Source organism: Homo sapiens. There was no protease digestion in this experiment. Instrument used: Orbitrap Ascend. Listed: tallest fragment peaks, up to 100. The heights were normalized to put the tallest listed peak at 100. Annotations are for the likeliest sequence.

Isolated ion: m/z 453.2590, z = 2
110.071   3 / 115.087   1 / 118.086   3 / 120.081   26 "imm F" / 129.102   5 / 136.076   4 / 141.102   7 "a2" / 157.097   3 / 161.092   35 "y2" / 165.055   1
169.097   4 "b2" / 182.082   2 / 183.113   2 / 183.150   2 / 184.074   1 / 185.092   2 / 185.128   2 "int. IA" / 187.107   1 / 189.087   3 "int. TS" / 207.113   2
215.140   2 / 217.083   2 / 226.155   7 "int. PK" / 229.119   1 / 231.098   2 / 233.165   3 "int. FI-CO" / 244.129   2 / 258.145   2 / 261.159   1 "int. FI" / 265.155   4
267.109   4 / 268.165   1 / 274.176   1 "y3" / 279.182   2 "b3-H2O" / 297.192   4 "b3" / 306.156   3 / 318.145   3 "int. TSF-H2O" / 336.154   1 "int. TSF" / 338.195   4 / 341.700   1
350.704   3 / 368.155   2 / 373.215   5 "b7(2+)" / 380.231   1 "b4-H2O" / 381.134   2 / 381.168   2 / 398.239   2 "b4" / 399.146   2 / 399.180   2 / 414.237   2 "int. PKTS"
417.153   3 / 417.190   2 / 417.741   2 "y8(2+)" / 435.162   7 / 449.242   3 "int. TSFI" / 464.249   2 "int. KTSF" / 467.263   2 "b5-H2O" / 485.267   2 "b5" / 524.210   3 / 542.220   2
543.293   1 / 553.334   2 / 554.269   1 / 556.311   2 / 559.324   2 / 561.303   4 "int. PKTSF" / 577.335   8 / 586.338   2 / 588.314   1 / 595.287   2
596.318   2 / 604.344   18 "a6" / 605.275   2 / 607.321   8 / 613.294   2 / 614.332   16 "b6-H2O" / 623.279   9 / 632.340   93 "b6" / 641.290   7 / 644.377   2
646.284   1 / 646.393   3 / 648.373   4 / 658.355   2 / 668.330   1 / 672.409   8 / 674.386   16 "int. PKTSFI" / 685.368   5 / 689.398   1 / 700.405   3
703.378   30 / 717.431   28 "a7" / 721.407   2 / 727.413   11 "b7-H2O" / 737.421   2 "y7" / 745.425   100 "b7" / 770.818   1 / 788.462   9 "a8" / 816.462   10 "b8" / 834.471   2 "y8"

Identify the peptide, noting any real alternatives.
APKTSFIAA (99%)

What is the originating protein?
Polypeptide N-acetylgalactosaminyltransferase 5 (GALNT5, Q7Z7M9), residues 168 to 176.

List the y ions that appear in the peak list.
y2, y3, y7 and y8.

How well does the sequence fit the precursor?
The error is +1.8 ppm relative to the theoretical m/z of 453.2582.

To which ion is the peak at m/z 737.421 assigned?
The peak at m/z 737.421 belongs to y7, i.e. the last 7 residues (KTSFIAA), charge 1+.